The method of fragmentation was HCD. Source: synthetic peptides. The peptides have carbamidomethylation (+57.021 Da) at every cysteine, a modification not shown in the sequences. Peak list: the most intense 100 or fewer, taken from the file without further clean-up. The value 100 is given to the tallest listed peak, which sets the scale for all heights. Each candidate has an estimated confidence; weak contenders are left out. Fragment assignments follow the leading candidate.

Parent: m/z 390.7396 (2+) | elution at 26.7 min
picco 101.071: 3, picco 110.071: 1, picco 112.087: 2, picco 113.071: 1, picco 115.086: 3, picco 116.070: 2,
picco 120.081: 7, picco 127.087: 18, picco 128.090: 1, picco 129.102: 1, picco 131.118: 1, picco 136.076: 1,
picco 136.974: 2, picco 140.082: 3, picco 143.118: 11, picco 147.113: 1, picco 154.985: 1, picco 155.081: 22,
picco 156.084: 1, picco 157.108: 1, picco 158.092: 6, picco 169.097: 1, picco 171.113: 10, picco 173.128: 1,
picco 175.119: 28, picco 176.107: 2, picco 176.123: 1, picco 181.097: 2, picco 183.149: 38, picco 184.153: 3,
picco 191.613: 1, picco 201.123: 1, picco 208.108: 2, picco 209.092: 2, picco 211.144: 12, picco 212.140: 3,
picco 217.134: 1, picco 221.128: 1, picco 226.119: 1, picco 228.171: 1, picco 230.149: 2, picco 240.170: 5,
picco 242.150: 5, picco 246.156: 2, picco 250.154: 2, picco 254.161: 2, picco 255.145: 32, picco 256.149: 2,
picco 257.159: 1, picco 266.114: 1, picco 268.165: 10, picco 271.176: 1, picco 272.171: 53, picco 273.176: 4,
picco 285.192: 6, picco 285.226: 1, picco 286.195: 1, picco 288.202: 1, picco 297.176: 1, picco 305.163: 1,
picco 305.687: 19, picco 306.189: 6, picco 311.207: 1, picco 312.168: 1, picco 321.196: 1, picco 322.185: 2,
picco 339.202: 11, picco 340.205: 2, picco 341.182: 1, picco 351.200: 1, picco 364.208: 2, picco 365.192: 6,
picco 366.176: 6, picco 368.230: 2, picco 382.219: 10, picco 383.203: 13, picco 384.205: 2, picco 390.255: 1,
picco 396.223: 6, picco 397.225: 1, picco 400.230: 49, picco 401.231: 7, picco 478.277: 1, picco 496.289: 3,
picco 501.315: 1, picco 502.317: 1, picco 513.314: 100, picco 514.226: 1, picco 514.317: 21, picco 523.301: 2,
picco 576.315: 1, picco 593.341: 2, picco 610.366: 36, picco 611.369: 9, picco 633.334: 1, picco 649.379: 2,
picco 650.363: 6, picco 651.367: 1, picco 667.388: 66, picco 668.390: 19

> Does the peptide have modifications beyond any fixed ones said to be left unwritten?
No, none.

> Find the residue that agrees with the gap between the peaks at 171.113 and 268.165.
That is a gap of 97.052, so it matches proline (P) (residue mass 97.053).

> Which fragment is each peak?
175.119 y1, 272.171 y2, 400.230 y3, 513.314 y4, 257.159 y4 2+, 610.366 y5, 305.687 y5 2+, 667.388 y6, 171.113 b2, 268.165 b3, 157.108 y1-H2O, 158.092 y1-NH3, 254.161 y2-H2O, 255.145 y2-NH3, 382.219 y3-H2O, 383.203 y3-NH3, 496.289 y4-NH3, 593.341 y5-NH3, 297.176 y5-NH3 2+, 650.363 y6-NH3, 250.154 b3-H2O, 143.118 a2, 240.170 a3, 127.087 int. GP-CO, 155.081 int. GP, 183.149 int. PL-CO, 211.144 int. PL, 226.119 int. QP, 242.150 int. LQ, 339.202 int. PLQ, 396.223 int. GPLQ, 101.071 immonium Q, 112.087 immonium R-NH3, 128.090 int. GP-CO M+1, 156.084 int. GP M+1, 176.123 y1 M+1, 184.153 int. PL-CO M+1, 256.149 y2-NH3 M+1, 273.176 y2 M+1, 306.189 y5 2+ M+1, 340.205 int. PLQ M+1, 384.205 y3-NH3 M+1, 397.225 int. GPLQ M+1, 401.231 y3 M+1, 514.317 y4 M+1, 611.369 y5 M+1, 651.367 y6-NH3 M+1, 668.390 y6 M+1

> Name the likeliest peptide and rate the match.
LGPLQPR, 99%

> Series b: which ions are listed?
b2 and b3.

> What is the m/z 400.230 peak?
m/z 400.230 represents y3, namely the last 3 residues (QPR), charge 1+.

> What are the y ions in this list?
y1, y2, y3, y4, y5 and y6.

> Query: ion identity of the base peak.
The signal at m/z 513.314 corresponds to y4, namely the last 4 residues (LQPR), charge 1+.